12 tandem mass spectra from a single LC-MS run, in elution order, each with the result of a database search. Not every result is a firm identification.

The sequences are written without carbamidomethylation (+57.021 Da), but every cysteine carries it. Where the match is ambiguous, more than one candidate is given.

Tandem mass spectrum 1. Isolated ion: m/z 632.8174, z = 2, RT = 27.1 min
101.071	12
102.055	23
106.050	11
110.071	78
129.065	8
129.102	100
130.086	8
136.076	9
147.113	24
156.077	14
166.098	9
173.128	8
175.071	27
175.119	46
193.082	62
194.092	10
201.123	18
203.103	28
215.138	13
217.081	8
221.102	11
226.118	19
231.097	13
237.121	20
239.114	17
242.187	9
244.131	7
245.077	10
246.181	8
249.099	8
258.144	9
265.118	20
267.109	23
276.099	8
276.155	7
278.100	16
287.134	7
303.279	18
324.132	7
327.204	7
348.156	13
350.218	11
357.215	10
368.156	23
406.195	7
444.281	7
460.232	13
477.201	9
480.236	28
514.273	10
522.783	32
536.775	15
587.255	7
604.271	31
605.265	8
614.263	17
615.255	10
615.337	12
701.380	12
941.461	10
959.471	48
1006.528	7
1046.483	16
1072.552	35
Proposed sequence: KLN[+0.9840]KTDEEISS
Confidence: 98%
Peak assignments:
- 106.050: y(1)
- 193.082: y(2)
- 242.187: b(2)
- 357.215: b(3)
- 701.380: b(6)
- 959.471: b(8)
- 480.236: b(8)^2
- 1072.552: b(9)
- 536.775: b(9)^2
- 175.071: y(2)-18
- 941.461: b(8)-18
- 102.055: E immonium

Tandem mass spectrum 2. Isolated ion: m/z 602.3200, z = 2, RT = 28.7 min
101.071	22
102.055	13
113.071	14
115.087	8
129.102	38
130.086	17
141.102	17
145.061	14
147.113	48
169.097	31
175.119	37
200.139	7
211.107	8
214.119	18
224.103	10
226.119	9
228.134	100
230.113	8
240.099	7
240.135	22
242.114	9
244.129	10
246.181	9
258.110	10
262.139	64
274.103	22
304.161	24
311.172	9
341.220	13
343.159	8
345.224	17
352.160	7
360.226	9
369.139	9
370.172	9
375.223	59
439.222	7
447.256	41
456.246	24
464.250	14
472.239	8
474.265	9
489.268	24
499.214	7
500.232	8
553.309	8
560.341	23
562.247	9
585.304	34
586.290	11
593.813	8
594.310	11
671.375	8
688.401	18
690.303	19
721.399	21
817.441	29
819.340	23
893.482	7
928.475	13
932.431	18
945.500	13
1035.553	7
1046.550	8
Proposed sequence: R[+0.9840]TQEQISNVK
Confidence: 90%
Peak assignments:
- 147.113: y(1)
- 246.181: y(2)
- 360.226: y(3)
- 447.256: y(4)
- 560.341: y(5)
- 688.401: y(6)
- 817.441: y(7)
- 945.500: y(8)
- 1046.550: y(9)
- 129.102: y(1)-18
- 130.086: y(1)-17
- 671.375: y(6)-17
- 928.475: y(8)-17
- 464.250: y(8)-18^2
- 242.114: b(2)-17
- 370.172: b(3)-17
- 499.214: b(4)-17
- 593.813: precursor-17^2
- 101.071: Q immonium
- 102.055: E immonium

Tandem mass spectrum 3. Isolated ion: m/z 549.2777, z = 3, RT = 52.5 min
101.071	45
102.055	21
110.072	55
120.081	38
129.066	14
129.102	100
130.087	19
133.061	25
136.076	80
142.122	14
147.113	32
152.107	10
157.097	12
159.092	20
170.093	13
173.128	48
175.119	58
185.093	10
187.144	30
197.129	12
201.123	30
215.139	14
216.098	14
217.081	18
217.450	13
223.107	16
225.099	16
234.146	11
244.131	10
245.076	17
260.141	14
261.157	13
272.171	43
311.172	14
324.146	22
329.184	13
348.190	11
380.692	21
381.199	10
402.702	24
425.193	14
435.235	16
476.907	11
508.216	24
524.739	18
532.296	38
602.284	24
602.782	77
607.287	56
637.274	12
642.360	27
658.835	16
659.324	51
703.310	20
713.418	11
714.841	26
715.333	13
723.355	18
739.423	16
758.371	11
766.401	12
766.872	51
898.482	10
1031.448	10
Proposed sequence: LSQIGVEN[+0.9840]TEENRR
Confidence: 95%
Peak assignments:
- 175.119: y(1)
- 402.702: y(6)^2
- 524.739: y(8)^2
- 602.782: y(10)^2
- 659.324: y(11)^2
- 723.355: y(12)^2
- 766.872: y(13)^2
- 201.123: b(2)
- 329.184: b(3)
- 1031.448: y(8)-17
- 714.841: y(12)-17^2
- 311.172: b(3)-18
- 173.128: a(2)
- 101.071: Q immonium
- 102.055: E immonium

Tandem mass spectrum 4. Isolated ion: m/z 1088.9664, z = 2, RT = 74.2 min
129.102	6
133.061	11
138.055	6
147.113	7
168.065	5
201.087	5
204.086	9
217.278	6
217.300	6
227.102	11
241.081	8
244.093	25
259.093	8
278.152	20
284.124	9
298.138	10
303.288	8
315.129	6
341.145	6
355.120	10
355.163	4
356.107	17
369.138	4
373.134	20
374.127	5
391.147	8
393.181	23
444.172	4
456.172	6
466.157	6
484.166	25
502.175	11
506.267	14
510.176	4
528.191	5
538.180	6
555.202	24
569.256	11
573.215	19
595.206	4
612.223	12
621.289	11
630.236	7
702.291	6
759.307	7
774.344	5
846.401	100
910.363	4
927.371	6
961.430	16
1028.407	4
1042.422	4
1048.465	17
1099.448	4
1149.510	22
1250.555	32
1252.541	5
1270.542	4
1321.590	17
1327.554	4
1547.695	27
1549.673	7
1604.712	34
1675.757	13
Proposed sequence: EEN[+0.9840]QAGPEATTSDPQDLDMK
Confidence: 65%
Runners-up: EENQ[+0.9840]AGPEATTSDPQDLDMK, probability 30%
Peak assignments, assuming the first:
- 147.113: y(1)
- 278.152: y(2)
- 393.181: y(3)
- 506.267: y(4)
- 621.289: y(5)
- 846.401: y(7)
- 961.430: y(8)
- 1048.465: y(9)
- 1149.510: y(10)
- 1250.555: y(11)
- 1321.590: y(12)
- 1547.695: y(14)
- 774.344: y(14)^2
- 1604.712: y(15)
- 1675.757: y(16)
- 259.093: b(2)
- 502.175: b(4)
- 573.215: b(5)
- 630.236: b(6)
- 927.371: b(9)
- 1028.407: b(10)
- 129.102: y(1)-18
- 241.081: b(2)-18
- 356.107: b(3)-18
- 484.166: b(4)-18
- 555.202: b(5)-18
- 612.223: b(6)-18
- 201.087: EA internal
- 227.102: PE internal
- 244.093: N[+0.9840]Q internal
- 284.124: GPE internal
- 298.138: PEA internal
- 315.129: N[+0.9840]QA internal
- 341.145: DPQ internal
- 355.163: AGPE internal
- 373.134: EN[+0.9840]Q internal
- 444.172: EN[+0.9840]QA internal
- 456.172: DPQD internal
- 569.256: PQDLD internal

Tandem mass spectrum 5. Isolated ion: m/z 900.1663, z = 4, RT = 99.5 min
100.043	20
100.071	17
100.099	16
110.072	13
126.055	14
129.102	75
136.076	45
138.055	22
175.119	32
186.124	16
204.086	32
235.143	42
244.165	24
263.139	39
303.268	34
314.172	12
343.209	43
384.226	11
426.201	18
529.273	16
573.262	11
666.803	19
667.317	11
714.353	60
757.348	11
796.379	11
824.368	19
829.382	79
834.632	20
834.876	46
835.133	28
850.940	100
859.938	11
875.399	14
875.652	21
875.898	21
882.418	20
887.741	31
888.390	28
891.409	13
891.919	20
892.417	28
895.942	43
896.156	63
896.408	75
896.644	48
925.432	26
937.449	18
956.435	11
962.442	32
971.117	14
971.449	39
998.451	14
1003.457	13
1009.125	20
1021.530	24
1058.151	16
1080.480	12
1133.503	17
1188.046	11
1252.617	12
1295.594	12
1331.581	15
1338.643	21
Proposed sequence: VYYFNHITNASQWERPSGNSSSGGKN[+0.9840]GQGEPAR as its M+1 isotope
Confidence: 90%
Peak assignments:
- 175.119: y(1)
- 343.209: y(3)
- 529.273: y(5)
- 714.353: y(7)
- 829.382: y(8)
- 666.803: y(14)^2
- 263.139: b(2)
- 426.201: b(3)
- 824.368: b(6)
- 937.449: b(7)
- 235.143: a(2)
- 796.379: a(6)
- 110.072: H immonium
- 136.076: Y immonium

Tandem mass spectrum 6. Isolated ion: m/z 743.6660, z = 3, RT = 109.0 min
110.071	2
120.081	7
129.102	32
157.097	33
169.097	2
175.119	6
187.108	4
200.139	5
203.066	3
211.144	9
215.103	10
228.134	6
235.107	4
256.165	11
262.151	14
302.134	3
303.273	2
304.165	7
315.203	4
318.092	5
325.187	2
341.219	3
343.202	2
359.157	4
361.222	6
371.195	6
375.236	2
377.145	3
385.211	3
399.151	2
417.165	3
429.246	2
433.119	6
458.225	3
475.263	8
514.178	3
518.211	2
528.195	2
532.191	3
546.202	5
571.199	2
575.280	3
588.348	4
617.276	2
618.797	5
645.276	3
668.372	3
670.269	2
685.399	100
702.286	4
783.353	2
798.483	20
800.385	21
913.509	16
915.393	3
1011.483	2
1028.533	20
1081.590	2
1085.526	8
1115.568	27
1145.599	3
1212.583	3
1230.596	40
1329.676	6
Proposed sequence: DFNMAADIDPQNADVYHHR
Confidence: 35%
Runners-up: other, probability 65%
Peak assignments:
- 175.119: y(1)
- 1011.483: y(8)
- 618.797: y(10)^2
- 377.145: b(3)
- 235.107: a(2)
- 110.071: H immonium
- 120.081: F immonium

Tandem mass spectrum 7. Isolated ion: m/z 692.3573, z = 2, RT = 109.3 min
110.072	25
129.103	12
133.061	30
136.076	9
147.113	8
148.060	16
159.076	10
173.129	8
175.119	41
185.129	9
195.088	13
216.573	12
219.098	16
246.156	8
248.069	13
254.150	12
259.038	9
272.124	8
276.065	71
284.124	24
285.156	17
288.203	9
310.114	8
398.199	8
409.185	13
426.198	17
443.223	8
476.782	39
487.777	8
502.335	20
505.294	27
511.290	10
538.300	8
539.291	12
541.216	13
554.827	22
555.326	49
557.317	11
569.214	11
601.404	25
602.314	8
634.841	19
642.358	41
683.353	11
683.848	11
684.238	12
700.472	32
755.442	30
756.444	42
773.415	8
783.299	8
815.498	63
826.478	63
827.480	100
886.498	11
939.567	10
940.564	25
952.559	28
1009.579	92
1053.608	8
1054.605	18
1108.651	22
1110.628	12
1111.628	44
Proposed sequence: DCVGHDVVTLLR
Confidence: 99%
Peak assignments:
- 175.119: y(1)
- 288.203: y(2)
- 502.335: y(4)
- 601.404: y(5)
- 700.472: y(6)
- 815.498: y(7)
- 952.559: y(8)
- 476.782: y(8)^2
- 1009.579: y(9)
- 505.294: y(9)^2
- 1108.651: y(10)
- 554.827: y(10)^2
- 634.841: y(11)^2
- 276.065: b(2)
- 569.214: b(5)
- 684.238: b(6)
- 248.069: a(2)
- 541.216: a(5)
- 683.353: precursor-18^2
- 683.848: precursor-17^2
- 195.088: GH internal
- 310.114: GHD internal
- 409.185: VGHD internal
- 110.072: H immonium

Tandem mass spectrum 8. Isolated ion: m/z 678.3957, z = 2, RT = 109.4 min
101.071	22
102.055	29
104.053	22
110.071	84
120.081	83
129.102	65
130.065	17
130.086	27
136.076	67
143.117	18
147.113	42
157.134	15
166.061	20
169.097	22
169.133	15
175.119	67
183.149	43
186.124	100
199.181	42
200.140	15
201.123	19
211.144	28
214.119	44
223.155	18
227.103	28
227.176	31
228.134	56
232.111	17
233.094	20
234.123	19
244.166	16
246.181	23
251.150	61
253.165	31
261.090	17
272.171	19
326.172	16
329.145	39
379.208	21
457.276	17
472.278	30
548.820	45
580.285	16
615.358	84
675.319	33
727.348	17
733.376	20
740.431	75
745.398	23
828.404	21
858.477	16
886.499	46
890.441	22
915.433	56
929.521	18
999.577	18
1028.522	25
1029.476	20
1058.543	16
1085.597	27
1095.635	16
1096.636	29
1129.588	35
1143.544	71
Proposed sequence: LRELLDVGNIGR as its M+1 isotope
Confidence: 65%
Runners-up: other, probability 35%
Peak assignments:
- 175.119: y(1)
- 615.358: y(6)
- 1085.597: y(10)
- 740.431: b(6)
- 253.165: b(2)-17
- 102.055: E immonium

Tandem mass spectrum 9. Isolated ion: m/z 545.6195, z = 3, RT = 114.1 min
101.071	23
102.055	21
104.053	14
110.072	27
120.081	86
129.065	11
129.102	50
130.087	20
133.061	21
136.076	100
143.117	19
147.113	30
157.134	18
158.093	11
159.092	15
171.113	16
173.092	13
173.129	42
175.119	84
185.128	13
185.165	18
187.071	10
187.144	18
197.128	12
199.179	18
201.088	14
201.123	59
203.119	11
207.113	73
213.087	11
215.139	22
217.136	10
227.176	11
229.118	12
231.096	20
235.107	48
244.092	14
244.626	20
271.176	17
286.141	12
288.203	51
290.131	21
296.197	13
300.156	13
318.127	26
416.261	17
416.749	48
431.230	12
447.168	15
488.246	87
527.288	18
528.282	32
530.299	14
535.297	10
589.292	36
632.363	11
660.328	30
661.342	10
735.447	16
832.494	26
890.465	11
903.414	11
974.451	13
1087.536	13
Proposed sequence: AYLTVLADQATPTN[+0.9840]R
Confidence: 95%
Peak assignments:
- 175.119: y(1)
- 488.246: y(4)
- 244.626: y(4)^2
- 589.292: y(5)
- 660.328: y(6)
- 903.414: y(8)
- 974.451: y(9)
- 1087.536: y(10)
- 235.107: b(2)
- 158.093: y(1)-17
- 286.141: y(5)-18^2
- 431.230: b(4)-18
- 530.299: b(5)-18
- 207.113: a(2)
- 300.156: LAD internal
- 101.071: Q immonium
- 136.076: Y immonium

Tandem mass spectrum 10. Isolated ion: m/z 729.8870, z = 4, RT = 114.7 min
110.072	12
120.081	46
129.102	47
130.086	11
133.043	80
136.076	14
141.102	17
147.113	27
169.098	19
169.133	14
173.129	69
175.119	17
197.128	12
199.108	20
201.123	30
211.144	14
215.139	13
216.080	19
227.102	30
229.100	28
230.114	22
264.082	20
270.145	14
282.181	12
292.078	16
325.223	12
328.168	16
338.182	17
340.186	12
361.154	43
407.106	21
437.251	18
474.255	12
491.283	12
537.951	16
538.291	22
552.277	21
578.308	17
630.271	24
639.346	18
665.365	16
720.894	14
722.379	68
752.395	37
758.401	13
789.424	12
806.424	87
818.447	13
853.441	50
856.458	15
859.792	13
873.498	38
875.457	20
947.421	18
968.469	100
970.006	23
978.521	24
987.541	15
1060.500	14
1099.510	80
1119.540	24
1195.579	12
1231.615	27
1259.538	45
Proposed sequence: IPEPVKN[+0.9840]QAPMVPAPVKDEGPMVSASVK
Confidence: 75%
Runners-up: IPEPVKNQ[+0.9840]APMVPAPVKDEGPMVSASVK, probability 10%; other, probability 15%
Peak assignments, assuming the first:
- 147.113: y(1)
- 491.283: y(5)
- 818.447: y(8)
- 875.457: y(9)
- 1119.540: y(11)
- 722.379: y(14)^2
- 806.424: y(16)^2
- 537.951: y(16)^3
- 970.006: y(19)^2
- 859.792: y(25)^3
- 211.144: b(2)
- 340.186: b(3)
- 978.521: b(9)
- 538.291: b(10)^2
- 129.102: y(1)-18
- 130.086: y(1)-17
- 474.255: y(5)-17
- 325.223: PVK internal
- 328.168: PMV internal
- 639.346: PVKN[+0.9840]QA internal

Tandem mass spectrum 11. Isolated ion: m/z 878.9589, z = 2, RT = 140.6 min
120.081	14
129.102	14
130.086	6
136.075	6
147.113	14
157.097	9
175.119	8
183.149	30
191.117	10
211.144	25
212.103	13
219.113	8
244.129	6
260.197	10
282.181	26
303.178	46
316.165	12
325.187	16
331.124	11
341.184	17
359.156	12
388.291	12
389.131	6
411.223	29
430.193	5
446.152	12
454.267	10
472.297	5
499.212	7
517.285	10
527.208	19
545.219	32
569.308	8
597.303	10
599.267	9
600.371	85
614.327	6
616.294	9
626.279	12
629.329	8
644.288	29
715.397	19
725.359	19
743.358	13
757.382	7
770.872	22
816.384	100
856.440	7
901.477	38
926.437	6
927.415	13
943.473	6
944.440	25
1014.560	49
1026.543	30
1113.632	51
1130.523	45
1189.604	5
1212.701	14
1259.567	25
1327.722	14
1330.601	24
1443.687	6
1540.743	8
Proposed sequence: VGSDADVVIWDPDKLK
Confidence: 99%
Peak assignments:
- 147.113: y(1)
- 260.197: y(2)
- 388.291: y(3)
- 600.371: y(5)
- 715.397: y(6)
- 901.477: y(7)
- 1014.560: y(8)
- 1113.632: y(9)
- 1212.701: y(10)
- 1327.722: y(11)
- 157.097: b(2)
- 244.129: b(3)
- 359.156: b(4)
- 430.193: b(5)
- 545.219: b(6)
- 644.288: b(7)
- 743.358: b(8)
- 856.440: b(9)
- 130.086: y(1)-17
- 527.208: b(6)-18
- 626.279: b(7)-18
- 129.102: a(2)
- 616.294: a(7)
- 331.124: GSDA internal
- 341.184: PDK internal
- 389.131: SDAD internal
- 454.267: PDKL internal

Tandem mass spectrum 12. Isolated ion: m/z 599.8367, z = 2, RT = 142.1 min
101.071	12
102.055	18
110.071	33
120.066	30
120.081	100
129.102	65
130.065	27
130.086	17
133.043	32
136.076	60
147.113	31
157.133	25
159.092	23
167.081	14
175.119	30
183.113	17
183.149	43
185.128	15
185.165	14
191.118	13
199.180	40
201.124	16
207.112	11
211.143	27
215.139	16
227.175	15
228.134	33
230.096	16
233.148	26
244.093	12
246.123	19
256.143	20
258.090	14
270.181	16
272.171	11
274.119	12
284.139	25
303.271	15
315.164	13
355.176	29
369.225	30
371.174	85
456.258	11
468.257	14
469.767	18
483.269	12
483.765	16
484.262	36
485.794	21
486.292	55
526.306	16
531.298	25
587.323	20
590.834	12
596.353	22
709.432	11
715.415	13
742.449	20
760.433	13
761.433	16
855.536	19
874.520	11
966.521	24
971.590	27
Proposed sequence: CPLLKPWALT
Confidence: 98%
Peak assignments:
- 120.066: y(1)
- 233.148: y(2)
- 587.323: y(5)
- 715.415: y(6)
- 258.090: b(2)
- 371.174: b(3)
- 484.262: b(4)
- 966.521: b(8)
- 483.765: b(8)^2
- 102.055: y(1)-18
- 215.139: y(2)-18
- 531.298: b(9)-18^2
- 133.043: a(1)
- 230.096: a(2)
- 590.834: precursor-18^2
- 355.176: PWA internal
- 468.257: PWAL internal
- 483.269: KPWA internal
- 159.092: W immonium

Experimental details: Sample: Homo sapiens. Sample conditions: material: brain tissue; clinical group: idiopathic Parkinson's disease. Cleaved with trypsin. These are HCD spectra acquired on Q Exactive HF.